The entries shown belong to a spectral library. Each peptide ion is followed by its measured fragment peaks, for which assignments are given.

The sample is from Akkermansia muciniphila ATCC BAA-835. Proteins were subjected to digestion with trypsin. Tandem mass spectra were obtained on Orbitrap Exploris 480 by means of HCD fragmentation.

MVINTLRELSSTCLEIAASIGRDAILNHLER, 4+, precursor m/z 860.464
104.053  9.8% imm. M, 120.081  7.5%, 129.102  15.0%, 158.100  6.8%, 169.098  6.5%, 175.119  6.5% y1, 203.121  46.9% a2, 231.117  33.5% b2, 479.263  8.4% b8(2+), 579.326  8.8% b10(2+),
655.353  8.4% b6-NH3, 664.365  7.4% y18(3+), 668.347  6.8% y5, 715.858  11.8% b13-H2O(2+), 747.412  14.5% y13(2+), 781.427  7.5% y6, 782.930  37.7% y14(2+), 818.450  59.8% y15(2+), 846.431  8.3%, 856.464  6.9%,
874.994  50.9% y16(2+), 939.514  38.6% y17(2+), 957.513  11.2% b8, 994.537  6.5% y27(3+), 994.869  13.1% y27(3+) M+1, 995.187  11.5%, 996.071  17.0% y18(2+), 996.559  22.7%, 1026.874  7.5%, 1027.542  7.7%,
1032.552  22.3% y28(3+), 1047.562  21.2% y19(2+), 1064.566  11.1% b20-H2O(2+), 1070.248  44.3% y29(3+), 1070.583  100.0% y29(3+) M+1, 1098.117  7.4%, 1098.584  15.1%, 1103.596  14.3%, 1141.607  12.0% y21(2+), 1185.118  16.2% y22(2+)
Est. probability: 99%